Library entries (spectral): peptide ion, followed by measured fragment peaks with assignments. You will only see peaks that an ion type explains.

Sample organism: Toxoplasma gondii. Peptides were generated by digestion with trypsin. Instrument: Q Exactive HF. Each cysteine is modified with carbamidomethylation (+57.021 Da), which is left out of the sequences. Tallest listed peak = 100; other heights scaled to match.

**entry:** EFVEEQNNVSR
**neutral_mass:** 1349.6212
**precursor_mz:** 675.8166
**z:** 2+
mass/charge | abundance | label
:--- | :--- | :---
175.119 | 19 | y1
249.123 | 73 | a2
262.150 | 37 | y2
277.118 | 53 | b2
358.173 | 17 | b3-H2O
589.301 | 33 | y5
717.363 | 43 | y6
846.410 | 91 | y7
975.450 | 100 | y8
1074.504 | 44 | y9
Match confidence: near certain, 99%